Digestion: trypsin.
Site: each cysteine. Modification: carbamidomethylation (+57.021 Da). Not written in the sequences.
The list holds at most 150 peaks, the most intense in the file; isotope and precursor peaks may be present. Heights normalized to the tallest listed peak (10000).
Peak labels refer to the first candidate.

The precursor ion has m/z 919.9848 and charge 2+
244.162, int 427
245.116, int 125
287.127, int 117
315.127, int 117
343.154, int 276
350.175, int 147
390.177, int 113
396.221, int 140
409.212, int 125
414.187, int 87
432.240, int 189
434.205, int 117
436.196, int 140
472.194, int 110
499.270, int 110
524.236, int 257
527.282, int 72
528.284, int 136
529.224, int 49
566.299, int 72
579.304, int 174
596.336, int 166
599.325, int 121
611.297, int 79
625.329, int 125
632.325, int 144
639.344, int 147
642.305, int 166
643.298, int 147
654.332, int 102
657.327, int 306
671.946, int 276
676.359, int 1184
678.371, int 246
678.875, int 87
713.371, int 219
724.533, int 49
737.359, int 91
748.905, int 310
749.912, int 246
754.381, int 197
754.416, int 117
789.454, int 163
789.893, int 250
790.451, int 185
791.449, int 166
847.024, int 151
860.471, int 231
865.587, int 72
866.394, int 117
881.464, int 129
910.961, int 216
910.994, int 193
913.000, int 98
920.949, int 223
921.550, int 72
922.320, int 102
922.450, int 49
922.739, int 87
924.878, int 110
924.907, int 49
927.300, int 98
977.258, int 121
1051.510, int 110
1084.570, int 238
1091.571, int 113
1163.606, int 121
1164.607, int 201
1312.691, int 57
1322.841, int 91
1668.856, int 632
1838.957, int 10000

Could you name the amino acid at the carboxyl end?
Lysine (K)

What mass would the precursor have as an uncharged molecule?
1837.955 Da. Working: subtract the proton mass 1.00728 from the m/z, then multiply by 2.

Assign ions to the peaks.
244.162 -> y2 | 432.240 -> y4 | 579.304 -> y5 | 676.359 -> y6 | 789.454 -> y7 | 860.471 -> y8 | 499.270 -> y9++ | 1084.570 -> y10 | 599.325 -> y11++ | 1312.691 -> y12 | 713.371 -> y13++ | 748.905 -> y14++ | 1668.856 -> y16 | 343.154 -> b4 | 414.187 -> b5 | 527.282 -> b6 | 642.305 -> b7 | 1163.606 -> b12 | 910.994 -> precursor-H2O++ | 409.212 -> int LSHA

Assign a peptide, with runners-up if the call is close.
AVGDALDLSHALPFTSPK (99%)

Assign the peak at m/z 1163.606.
The signal at m/z 1163.606 corresponds to b12, namely the first 12 residues (AVGDALDLSHAL), charge 1+.

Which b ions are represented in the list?
b4, b5, b6, b7 and b12.

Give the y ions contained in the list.
y2, y4, y5, y6, y7, y8, y9, y10, y11, y12, y13, y14 and y16.

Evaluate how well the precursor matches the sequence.
Taking 919.9860 as the calculated m/z, the error equals -1.3 ppm.